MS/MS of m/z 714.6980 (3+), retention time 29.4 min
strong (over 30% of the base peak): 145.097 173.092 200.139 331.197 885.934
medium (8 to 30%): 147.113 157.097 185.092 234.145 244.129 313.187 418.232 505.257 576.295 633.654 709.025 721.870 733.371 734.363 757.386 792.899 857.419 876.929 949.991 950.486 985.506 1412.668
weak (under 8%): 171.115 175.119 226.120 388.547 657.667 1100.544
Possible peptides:
1. TAAKGEAAGERPGEAAVASSPSK (confidence 0.99)
Molecular formula: C88H148N28O34
Matched intensity: 94%
Observed mass: 2141.072 Da
Assignments: 145.097 = a2, 147.113 = y1, 157.097 = y3-H2O++, 171.115 = int AV, 173.092 = b2, 185.092 = int SP, 200.139 = int AK, 226.120 = b3-H2O, 234.145 = y2, 244.129 = b3, 313.187 = y3-H2O, 331.197 = y3, 418.232 = y4, 505.257 = y5, 576.295 = y6, 633.654 = y20+++, 709.025 = precursor-NH3+++, 721.870 = y15++, 734.363 = b16++, 757.386 = b9, 792.899 = y17++, 857.419 = y18++, 876.929 = y19-H2O++, 885.934 = y19++, 949.991 = y20++, 950.486 = y20++ isotope, 985.506 = y21++, 1100.544 = y12

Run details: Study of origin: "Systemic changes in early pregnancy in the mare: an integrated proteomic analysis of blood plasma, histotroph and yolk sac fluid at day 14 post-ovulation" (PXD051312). Biological source: Equus caballus. The study examines systemic proteome changes in early equine pregnancy by comparing blood plasma from pregnant and non-pregnant Thoroughbred mares at day 14 after ovulation. Plasma results were aligned with proteomes of uterine fluid (histotroph) and conceptus yolk sac fluid from 14-day pregnant mares. Plasma lysed in Na2CO3 with inhibitors, sonicated, urea/thiourea denatured, reduced (DTT), alkylated (iodoacetamide), Lys-C/trypsin digested, lipids precipitated with formic acid, desalted; processed in batches of 12; LC-MS/MS on Orbitrap (Exactive Plus / Exploris 480). Peptides were produced with trypsin as the protease. Fragmentation by HCD.